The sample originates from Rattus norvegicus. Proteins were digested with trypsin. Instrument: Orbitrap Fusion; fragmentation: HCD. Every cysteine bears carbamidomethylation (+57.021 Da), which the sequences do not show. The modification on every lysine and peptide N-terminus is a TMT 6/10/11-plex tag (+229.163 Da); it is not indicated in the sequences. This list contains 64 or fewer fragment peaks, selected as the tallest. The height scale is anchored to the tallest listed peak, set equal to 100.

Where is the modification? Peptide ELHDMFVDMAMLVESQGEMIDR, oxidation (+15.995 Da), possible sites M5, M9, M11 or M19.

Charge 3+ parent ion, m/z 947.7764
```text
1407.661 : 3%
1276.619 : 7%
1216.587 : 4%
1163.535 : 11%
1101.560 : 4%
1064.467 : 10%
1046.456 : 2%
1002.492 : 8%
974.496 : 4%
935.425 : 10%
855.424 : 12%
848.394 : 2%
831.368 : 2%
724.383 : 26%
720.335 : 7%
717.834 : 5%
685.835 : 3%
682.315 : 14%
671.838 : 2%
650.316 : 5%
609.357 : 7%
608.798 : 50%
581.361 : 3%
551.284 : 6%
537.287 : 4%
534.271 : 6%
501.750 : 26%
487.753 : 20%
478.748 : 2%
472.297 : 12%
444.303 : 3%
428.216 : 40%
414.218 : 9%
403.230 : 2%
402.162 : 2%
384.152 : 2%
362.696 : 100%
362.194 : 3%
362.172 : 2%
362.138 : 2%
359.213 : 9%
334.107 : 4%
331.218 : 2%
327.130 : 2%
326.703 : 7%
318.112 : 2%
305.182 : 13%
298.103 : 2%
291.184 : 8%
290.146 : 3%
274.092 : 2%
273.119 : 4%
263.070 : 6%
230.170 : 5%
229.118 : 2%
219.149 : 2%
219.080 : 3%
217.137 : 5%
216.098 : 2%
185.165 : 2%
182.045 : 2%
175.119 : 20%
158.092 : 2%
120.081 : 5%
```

With the modification at M9, the peptide reads ELHDMFVDM[+15.9949]AMLVESQGEMIDR. Putting the modification on M9 matches b9^2+ at 682.315, b10^2+ at 717.834 and y12 at 1407.661; putting it on M11 does not. M9 fits b5^2+ at 428.216, b6^2+ at 501.750 and b8^2+ at 608.798; the alternative, M5, fails to. Compatible with b9^2+ at 682.315, y9 at 1064.467 and y10 at 1163.535: M9. Not compatible: M19.

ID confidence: 99%
Interpreted peaks:
175.119,y1 +R
290.146,y2 +D
403.230,y3 +I
534.271,y4 +M
720.335,y6 +GE
848.394,y7 +Q
935.425,y8 +S
1064.467,y9 +E
1163.535,y10 +V
1276.619,y11 +L
1407.661,y12 +M
359.213,b1 +E
472.297,b2 +L
609.357,b3 +H
305.182,b3^2+
724.383,b4 +D
362.696,b4^2+
855.424,b5 +M
428.216,b5^2+
1002.492,b6 +F
501.750,b6^2+
1101.560,b7 +V
551.284,b7^2+
1216.587,b8 +D
608.798,b8^2+
682.315,b9^2+ +M[+15.9949]
717.834,b10^2+ +A
158.092,y1-17
273.119,y2-17
831.368,y7-17
1046.456,y9-18
331.218,a1
444.303,a2
581.361,a3
974.496,a6
216.098,int(SQ)
219.080,int(M[+15.9949]A)
229.118,int(VE)
263.070,int(DM[+15.9949])
318.112,int(GEM)
334.107,int(DM[+15.9949]A)
362.138,int(VDM[+15.9949])
362.172,int(FVD)
402.162,int(ESQG)
120.081,Imm-F
230.170,whole tag